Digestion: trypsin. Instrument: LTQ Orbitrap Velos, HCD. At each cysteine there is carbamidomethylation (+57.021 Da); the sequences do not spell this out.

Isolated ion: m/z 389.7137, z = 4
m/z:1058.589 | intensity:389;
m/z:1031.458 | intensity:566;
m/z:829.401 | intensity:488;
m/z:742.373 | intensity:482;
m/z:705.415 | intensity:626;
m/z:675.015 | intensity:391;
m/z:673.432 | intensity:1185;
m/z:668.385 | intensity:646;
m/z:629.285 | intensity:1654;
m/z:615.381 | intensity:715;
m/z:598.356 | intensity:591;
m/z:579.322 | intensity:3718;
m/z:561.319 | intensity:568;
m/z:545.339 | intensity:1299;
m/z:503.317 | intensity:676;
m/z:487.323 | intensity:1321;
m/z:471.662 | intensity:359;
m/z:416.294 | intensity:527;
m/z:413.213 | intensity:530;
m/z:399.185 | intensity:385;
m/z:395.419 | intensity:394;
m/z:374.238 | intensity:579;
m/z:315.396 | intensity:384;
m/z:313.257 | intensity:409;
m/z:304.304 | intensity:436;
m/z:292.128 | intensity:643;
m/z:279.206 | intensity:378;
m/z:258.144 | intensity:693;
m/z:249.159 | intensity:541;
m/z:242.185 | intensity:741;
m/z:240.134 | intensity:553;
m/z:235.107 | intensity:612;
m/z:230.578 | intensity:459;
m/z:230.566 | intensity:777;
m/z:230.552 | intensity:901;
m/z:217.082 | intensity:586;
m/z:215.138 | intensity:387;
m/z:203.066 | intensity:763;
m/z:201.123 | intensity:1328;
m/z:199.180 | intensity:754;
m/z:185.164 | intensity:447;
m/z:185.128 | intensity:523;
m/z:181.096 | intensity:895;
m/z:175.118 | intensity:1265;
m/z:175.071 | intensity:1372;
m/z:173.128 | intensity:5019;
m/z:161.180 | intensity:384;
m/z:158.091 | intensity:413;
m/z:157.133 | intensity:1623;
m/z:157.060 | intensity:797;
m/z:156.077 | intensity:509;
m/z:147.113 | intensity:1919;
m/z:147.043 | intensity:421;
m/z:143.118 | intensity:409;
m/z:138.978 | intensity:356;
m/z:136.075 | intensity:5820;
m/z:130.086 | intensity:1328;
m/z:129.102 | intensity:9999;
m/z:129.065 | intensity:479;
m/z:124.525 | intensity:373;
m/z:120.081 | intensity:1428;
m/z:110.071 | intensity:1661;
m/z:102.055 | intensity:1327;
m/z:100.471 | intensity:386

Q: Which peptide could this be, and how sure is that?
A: ALKLVSDSLSEHEK - 0.99

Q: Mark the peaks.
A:
| m/z | ion |
|---|---|
| 102.055 | E immonium |
| 110.071 | H immonium |
| 129.102 | y1-H2O |
| 130.086 | y1-NH3 |
| 147.113 | y1 |
| 157.133 | a2 |
| 185.128 | b2 |
| 258.144 | y2-H2O |
| 413.213 | y3 |
| 629.285 | y5 |
| 742.373 | y6 |
| 829.401 | y7 |
| 1031.458 | y9 |

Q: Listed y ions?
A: y1, y3, y5, y6, y7 and y9.

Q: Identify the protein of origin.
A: Zinc finger RNA-binding protein (ZFR, Q96KR1), residues 754 to 767.

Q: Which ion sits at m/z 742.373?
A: m/z 742.373 represents y6, namely the last 6 residues (LSEHEK), charge 1+.